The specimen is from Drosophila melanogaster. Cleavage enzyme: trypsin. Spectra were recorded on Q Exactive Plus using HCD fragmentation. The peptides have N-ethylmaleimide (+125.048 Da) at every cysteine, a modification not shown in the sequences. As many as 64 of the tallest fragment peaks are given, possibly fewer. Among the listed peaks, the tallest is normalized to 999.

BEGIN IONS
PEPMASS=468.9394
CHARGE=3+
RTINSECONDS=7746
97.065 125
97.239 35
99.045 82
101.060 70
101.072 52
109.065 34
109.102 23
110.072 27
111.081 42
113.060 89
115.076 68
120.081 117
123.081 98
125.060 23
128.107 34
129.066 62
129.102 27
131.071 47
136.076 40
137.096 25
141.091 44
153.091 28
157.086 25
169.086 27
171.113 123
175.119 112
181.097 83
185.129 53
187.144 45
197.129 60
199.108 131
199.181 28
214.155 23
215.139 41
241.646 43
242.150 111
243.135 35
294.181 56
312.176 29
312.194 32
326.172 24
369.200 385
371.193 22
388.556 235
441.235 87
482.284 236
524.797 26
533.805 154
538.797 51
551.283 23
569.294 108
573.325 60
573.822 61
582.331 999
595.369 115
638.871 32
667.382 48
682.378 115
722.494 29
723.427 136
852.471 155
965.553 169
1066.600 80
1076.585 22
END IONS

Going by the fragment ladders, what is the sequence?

The precursor's neutral mass is 1403.796 Da, given m/z 468.9394 and charge 3+.

y series read C-terminus first; origin at water plus a proton (19.018):
y1 175.119: +156.101 = R
y2 312.176: +137.057 = H
y3 369.200: +57.024 = G
y4 482.284: +113.084 = L/I
y5 595.369: +113.085 = L/I
y6 723.427: +128.058 = Q
y7 852.471: +129.044 = E
y8 965.553: +113.082 = L/I
y9 1066.600: +101.047 = T
What remains between the final y ion and the whole peptide (MH+)? 338.20 = a gap of unknown composition

Here is the b series, read from the N-terminus and starting from a proton (1.007):
b? 129.066: +128.059 = possibly Q, or A + G
b? 242.150: +113.084 = L/I
b? 682.378: +440.228 = a gap of unknown composition

Joining the ladders at b 242.150 and y 1066.600: 97.06 = P

Combined: [gap 128.059]LPTLEQLLGHR. These steps give only the mass of each gap. Each L may be isoleucine.

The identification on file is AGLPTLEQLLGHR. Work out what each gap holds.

- AG: calculated 128.059, observed 128.059
Its calculated mass is 1403.788 Da, and the precursor gives 1403.796.

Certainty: 99%
Annotation: 582.331: y10^2, 369.200: y3, 482.284: y4, 388.556: y10^3, 965.553: y8, 852.471: y7, 533.805: y9^2, 723.427: y6, 199.108: internal PT, 171.113: internal GL, 595.369: y5, 682.378: b7, 175.119: y1, 242.150: b3, 569.294: internal PTLEQ, 441.235: internal PTLE, 181.097: internal PT-H2O, 1066.600: y9, 129.066: b2, 573.822: y10-NH3^2, 573.325: y10-H2O^2, 197.129: internal TL-H2O, 294.181: internal LPT-H2O, 101.072: a2, 667.382: y12^2, 187.144: internal TL-CO, 241.646: y4^2, 215.139: internal TL, 243.135: internal LE, 638.871: y11^2, 312.194: internal LPT, 312.176: y2, 110.072: Imm-H, 524.797: y9-H2O^2, 214.155: a3, 371.193: internal LEQ